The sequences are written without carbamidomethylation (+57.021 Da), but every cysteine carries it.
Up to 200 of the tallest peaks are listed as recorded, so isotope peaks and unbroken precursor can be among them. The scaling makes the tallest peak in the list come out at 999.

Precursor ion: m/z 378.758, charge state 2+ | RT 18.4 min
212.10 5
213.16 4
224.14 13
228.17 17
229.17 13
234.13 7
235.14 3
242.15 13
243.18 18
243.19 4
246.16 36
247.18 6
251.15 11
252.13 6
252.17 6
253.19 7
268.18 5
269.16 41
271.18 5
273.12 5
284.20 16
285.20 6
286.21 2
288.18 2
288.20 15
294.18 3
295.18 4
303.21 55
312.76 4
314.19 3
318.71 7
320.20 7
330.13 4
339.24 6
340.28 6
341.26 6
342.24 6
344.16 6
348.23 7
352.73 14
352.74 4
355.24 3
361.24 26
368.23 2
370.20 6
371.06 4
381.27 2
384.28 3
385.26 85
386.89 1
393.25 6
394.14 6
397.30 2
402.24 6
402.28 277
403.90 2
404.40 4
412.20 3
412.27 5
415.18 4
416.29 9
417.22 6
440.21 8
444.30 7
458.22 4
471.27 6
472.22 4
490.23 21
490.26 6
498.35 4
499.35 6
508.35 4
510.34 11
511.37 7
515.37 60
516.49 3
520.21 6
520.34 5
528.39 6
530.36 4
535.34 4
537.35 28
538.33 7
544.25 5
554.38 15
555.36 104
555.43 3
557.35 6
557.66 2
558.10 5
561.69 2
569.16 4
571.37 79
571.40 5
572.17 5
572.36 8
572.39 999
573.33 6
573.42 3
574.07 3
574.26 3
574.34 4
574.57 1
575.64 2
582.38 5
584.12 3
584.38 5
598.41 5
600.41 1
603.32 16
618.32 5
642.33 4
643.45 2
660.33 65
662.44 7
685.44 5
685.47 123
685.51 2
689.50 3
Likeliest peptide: ALGIVKR
Reliability: very high
PTMs: none
Elemental formula: C34H65N11O8
Theoretical neutral mass: 755.5018 Da
Matched intensity: 68%
Bonds covered: 5 of 6
Protein's organism: Caulobacter vibrioides
Measured neutral mass: 755.501 Da
Residues whose order the peaks leave open: K6-R7
Ion assignments: 572.39 is y_5, 402.28 is y_3, 685.47 is y_6, 555.36 is y_5-NH3, 385.26 is y_3-NH3, 515.37 is y_4, 303.21 is y_2, 284.20 is internal LGI, 224.14 is b_3-H2O, 242.15 is b_3, 285.20 is y_2-H2O, 213.16 is internal IV, 355.24 is b_4

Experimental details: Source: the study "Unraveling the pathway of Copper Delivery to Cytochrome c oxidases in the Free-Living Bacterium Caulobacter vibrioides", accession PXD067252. The sample derives from Caulobacter vibrioides NA1000. Protein digestion was performed with trypsin. Measured on timsTOF Pro.